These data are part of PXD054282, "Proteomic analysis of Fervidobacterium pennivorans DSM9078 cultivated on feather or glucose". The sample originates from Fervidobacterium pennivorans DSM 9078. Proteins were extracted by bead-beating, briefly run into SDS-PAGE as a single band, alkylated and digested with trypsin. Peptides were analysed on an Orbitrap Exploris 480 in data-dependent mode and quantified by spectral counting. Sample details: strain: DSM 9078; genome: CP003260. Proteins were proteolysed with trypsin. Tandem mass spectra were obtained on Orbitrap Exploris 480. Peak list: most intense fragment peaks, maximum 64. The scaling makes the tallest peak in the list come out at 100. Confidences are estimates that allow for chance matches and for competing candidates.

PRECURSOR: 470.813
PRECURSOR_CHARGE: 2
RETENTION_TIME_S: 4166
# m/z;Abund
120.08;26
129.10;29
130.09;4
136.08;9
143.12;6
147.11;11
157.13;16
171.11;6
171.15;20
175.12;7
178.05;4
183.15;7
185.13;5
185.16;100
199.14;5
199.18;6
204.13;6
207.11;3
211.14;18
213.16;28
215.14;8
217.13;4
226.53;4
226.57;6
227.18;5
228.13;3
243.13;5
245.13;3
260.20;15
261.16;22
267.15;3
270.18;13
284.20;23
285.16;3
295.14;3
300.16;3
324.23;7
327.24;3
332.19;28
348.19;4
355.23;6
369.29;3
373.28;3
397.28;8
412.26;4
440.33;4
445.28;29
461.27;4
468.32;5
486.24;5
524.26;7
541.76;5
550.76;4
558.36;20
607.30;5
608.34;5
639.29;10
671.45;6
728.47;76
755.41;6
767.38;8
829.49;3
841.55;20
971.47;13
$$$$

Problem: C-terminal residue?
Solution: It is lysine (K).

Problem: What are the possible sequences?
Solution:
- VLGLILAGGK	0.99

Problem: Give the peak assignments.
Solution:
185.16  a2+
728.47  y8+
129.10  y1-H2O+
445.28  y5+
332.19  y4+
213.16  b2+
284.20  internal-LGL
261.16  y3+
841.55  y9+
558.36  y6+
157.13  internal-LA-CO
270.18  b3+
147.11  y1+
397.28  internal-LGLI
143.12  internal-LG-CO
204.13  y2+
671.45  y7+
171.11  internal-LG
199.18  internal-LI-CO
185.13  internal-LA
227.18  internal-LI
130.09  y1-NH3+
Likely also present: VVLEGFKDYWR, 3+, precursor 471.25. Ions: y1+ 175.12, b2+ 199.14, y3+ 524.26, y4+ 639.29, y5+ 767.38, y7+ 971.47